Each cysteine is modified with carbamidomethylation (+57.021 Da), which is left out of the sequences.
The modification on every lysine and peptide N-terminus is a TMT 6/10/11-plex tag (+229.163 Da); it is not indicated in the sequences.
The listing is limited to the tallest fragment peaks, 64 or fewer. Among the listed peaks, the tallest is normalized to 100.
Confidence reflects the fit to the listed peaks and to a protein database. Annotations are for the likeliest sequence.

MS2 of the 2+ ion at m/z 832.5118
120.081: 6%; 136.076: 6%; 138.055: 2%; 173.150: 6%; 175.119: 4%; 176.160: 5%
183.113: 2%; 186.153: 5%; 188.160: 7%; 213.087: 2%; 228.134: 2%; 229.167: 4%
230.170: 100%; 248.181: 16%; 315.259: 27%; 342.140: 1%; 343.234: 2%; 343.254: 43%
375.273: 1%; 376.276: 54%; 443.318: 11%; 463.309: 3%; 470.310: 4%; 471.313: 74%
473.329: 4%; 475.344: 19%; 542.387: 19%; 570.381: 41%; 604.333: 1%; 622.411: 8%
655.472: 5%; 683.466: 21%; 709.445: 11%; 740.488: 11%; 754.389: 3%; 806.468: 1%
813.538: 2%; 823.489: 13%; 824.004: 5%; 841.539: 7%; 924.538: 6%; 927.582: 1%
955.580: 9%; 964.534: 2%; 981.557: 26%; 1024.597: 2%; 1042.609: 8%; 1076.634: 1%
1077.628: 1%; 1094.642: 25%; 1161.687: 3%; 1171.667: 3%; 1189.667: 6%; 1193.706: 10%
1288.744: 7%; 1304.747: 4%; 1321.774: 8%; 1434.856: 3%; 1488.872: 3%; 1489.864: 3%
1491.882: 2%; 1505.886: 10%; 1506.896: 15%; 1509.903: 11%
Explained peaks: 230.170 = cleaved tag | 471.313 = b2+ | 376.276 = y1+ | 343.254 = b1+ | 570.381 = b3+ | 315.259 = a1+ | 981.557 = y7+ | 1094.642 = y8+ | 683.466 = b4+ | 542.387 = a3+ | 475.344 = y2+ | 823.489 = y5+ | 740.488 = b5+ | 709.445 = y4+ | 443.318 = a2+ | 1193.706 = y9+ | 955.580 = b7+ | 1042.609 = b8+ | 1321.774 = y10+ | 622.411 = y3+ | 841.539 = b6+ | 1288.744 = b10+ | 120.081 = F immonium | 924.538 = y6+ | 655.472 = a4+ | 824.004 = prec-NH3++ | 1304.747 = y10-NH3+ | 1171.667 = b9-H2O+ | 1024.597 = b8-H2O+ | 964.534 = y7-NH3+ | 228.134 = int(QV) | 813.538 = a6+ | 927.582 = a7+ | 806.468 = y5-NH3+ | 1077.628 = y8-H2O+ iso1 | 1076.634 = y8-H2O+
Call: LQVLGTNSFVK - very strong
Mass error: +1.0 ppm | Explained intensity: 82% | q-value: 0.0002 | Protein: Protein EFR3 homolog A (EFR3A, Q14156) | Residues: 115-125 | Residues the ladder does not order: none

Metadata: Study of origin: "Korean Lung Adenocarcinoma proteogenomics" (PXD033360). Source organism: Homo sapiens. Conditions of this sample: material: lung tissue; clinical group: never-smoker lung adenocarcinoma without EGFR or ALK alteration; extract: tryptic peptides, high-pH reversed-phase fraction, global proteome; fraction: 4. Digestion protease: trypsin. Spectra from Q Exactive, fragmentation method HCD.